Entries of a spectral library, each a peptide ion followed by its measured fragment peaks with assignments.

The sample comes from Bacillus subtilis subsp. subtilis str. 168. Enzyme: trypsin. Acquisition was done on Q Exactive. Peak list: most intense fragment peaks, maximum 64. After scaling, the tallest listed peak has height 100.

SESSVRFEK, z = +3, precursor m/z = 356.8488
102.055	32	Imm-E
110.072	24	?
112.088	5	Imm-R-NH3
120.082	15	Imm-F
126.055	61	?
129.067	14	?
129.102	97	y1-H2O
130.087	59	y1-NH3
143.082	6	?
144.066	16	?
147.077	15	?
147.113	58	y1
154.050	37	?
159.113	12	?
169.133	14	?
171.076	46	?
171.149	13	?
172.061	7	?
175.071	10	?
175.119	9	?
185.165	42	?
189.087	100	a2
203.085	8	?
204.134	13	?
212.251	12	?
217.082	17	b2
224.042	6	?
237.132	5	?
244.166	7	?
249.098	7	?
249.185	9	?
258.147	9	y2-H2O
301.187	11	?
319.162	8	?
383.214	7	y6^2
426.736	14	y7^2
430.238	5	?
501.268	25	?
516.346	8	?
579.322	6	y4
600.338	11	?
619.323	13	?
678.374	19	?
706.358	10	?
765.430	10	y6
Assignment confidence: 98%

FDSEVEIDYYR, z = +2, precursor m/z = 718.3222
103.055	4	?
104.018	4	?
120.081	100	Imm-F
126.017	3	?
129.103	10	?
136.076	4	Imm-Y
173.869	3	?
175.119	11	y1
188.330	3	?
189.087	7	internal SE-CO
191.118	5	?
191.342	3	?
199.071	4	internal SE-H2O
211.036	14	?
211.062	4	?
215.139	4	internal EI-CO
217.080	9	internal SE
217.100	5	?
224.041	6	?
229.119	3	internal EV
235.108	18	a2
236.358	3	?
243.134	3	internal EI
259.604	3	?
263.102	36	b2
314.101	5	?
324.309	4	?
332.122	6	b3-H2O
338.183	7	y2
350.134	7	b3
479.178	7	b4
501.246	19	y3
616.274	8	y4
701.710	4	?
729.359	12	y5
858.399	41	y6
957.467	32	y7
971.225	4	?
973.998	4	?
1068.460	3	?
1086.514	7	y8
1173.538	16	y9
1288.575	6	y10
Assignment confidence: 99%

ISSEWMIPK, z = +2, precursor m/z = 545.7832
101.072	8	?
102.056	25	Imm-E
110.072	41	?
120.081	56	?
124.389	7	?
129.103	58	y1-H2O
130.066	26	?
130.087	22	y1-NH3
132.081	19	?
136.076	26	?
143.046	30	?
143.119	21	?
147.113	49	y1
157.135	14	?
159.093	30	Imm-W
167.081	8	?
169.078	15	?
173.129	47	a2
175.120	18	?
183.112	8	b2-H2O
185.092	18	?
185.127	9	?
185.164	11	?
187.088	14	?
197.129	7	?
201.124	46	b2
217.135	14	?
226.155	9	y2-H2O
244.166	76	y2
274.119	100	?
280.167	17	?
281.169	20	?
284.104	31	?
285.135	23	?
286.105	8	?
298.175	12	?
299.180	20	?
302.114	36	?
304.882	12	?
357.251	10	y3
365.812	7	?
403.160	25	internal SEW
417.142	8	?
476.266	7	?
490.191	8	internal SSEW
534.196	8	?
556.202	14	?
601.518	7	?
621.227	11	?
644.395	7	?
683.783	8	?
685.237	8	?
791.423	11	?
864.485	7	?
890.443	11	y7
977.482	23	y8
Assignment confidence: 99%